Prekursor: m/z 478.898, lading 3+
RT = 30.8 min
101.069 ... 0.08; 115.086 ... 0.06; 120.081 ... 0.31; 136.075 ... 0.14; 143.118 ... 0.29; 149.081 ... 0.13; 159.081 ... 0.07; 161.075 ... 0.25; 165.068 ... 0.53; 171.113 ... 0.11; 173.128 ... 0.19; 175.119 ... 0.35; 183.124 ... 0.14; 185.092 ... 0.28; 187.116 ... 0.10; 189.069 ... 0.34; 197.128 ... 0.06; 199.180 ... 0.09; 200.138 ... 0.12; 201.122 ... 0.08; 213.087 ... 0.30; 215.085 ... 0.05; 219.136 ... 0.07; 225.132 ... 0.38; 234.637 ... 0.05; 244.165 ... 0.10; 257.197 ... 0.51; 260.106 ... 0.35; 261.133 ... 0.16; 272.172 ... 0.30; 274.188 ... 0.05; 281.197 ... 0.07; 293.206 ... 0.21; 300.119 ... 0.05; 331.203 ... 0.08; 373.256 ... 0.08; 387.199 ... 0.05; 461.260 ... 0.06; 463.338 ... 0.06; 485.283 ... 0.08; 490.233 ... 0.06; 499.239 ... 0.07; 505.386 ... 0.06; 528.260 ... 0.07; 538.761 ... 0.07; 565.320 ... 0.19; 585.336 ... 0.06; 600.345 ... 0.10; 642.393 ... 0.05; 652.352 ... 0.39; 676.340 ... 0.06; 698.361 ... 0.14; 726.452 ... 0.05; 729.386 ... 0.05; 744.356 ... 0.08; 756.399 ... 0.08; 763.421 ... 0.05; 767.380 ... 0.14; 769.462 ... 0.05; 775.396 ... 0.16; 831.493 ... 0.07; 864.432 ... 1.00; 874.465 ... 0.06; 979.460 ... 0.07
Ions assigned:
- 864.432: y8
- 652.352: y6
- 175.119: y1
- 260.106: b3
- 189.069: b2
- 161.075: a2
- 565.320: y5
- 767.380: y7
- 979.460: y9
- 538.761: y10(2+)
- 490.233: y9(2+)
- 274.188: y2
- 300.119: int(PDS)
- 234.637: y4(2+)
Assignment: GMAVPDPDSPHGVR, 99%
Modifications: none; Chemical formula: C60H95N19O20S; Monoisotopic mass: 1433.6721 Da; Matched intensity: 34%; Backbone bonds with an ion: 11 of 13; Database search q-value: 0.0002; Precursor neutral mass: 1433.672 Da

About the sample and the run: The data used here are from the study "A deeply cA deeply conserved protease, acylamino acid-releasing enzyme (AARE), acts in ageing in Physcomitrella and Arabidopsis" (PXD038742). The enzyme used for digestion was trypsin. Note that the instrument was Q Exactive.